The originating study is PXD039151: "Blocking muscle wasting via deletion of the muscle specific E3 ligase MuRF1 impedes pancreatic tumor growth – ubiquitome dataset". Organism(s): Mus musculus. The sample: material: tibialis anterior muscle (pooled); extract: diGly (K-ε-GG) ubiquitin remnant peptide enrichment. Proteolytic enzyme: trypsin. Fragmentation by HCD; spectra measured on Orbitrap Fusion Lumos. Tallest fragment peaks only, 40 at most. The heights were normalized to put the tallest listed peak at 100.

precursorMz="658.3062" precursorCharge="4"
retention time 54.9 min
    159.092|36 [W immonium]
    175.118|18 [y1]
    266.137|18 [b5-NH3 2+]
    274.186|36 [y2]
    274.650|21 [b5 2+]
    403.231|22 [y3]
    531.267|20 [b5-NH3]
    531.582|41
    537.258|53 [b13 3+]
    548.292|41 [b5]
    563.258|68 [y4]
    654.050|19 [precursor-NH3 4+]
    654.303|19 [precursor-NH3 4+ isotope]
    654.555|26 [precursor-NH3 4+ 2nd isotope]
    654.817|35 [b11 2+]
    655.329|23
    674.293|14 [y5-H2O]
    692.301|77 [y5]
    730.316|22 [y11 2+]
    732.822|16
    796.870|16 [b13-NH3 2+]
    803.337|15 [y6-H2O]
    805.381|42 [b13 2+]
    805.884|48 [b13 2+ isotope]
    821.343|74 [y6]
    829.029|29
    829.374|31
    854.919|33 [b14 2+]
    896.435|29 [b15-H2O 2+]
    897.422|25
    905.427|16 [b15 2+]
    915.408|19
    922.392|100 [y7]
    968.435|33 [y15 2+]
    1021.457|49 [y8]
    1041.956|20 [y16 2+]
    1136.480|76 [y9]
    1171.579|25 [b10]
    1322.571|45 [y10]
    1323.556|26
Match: KQGPHFAEYLHWDVTEEC(+57.02)EVR
Estimated confidence: 0.99
Modifications: carbamidomethylation on C18 | Theoretical neutral mass: 2629.2020 Da | Error: -2.4 ppm | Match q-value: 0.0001 | Source protein: Myomesin 2 (Myom2, Q14BI5) | Location: 1127-1147 | Species: Mus musculus